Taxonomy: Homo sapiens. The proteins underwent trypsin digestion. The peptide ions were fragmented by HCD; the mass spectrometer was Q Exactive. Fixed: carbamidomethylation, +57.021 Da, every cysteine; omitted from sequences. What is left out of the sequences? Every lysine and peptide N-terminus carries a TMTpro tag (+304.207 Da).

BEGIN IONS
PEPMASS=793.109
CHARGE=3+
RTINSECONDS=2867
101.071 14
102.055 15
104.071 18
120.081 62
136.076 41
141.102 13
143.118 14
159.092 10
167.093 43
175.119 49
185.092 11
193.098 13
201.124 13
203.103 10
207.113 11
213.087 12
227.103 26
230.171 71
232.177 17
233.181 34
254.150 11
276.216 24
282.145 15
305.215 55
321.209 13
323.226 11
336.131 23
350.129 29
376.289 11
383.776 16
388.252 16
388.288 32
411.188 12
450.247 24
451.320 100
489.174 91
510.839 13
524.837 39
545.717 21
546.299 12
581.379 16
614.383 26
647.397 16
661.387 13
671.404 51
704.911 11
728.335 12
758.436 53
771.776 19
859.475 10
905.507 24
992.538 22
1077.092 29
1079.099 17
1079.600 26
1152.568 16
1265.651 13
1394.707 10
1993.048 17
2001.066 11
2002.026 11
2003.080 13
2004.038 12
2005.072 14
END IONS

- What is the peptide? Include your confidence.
  M[Oxidation]KVELCSFSGYK - 99%

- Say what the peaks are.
  102.06 [immonium E], 120.08 [immonium F], 136.08 [immonium Y], 305.22 [intact tag], 451.32 [y1], 614.38 [y2], 671.40 [y3], 758.44 [y4], 771.78 [parent-CH4SO^3], 905.51 [y5], 992.54 [y6], 1152.57 [y7], 1265.65 [y8], 1394.71 [y9]

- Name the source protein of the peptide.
  Large ribosomal subunit protein eL24 (RPL24, P83731), residues 1 to 12.

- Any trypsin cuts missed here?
  Number missed: 1, directly after K2.

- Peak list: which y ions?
  y1, y2, y3, y4, y5, y6, y7, y8 and y9.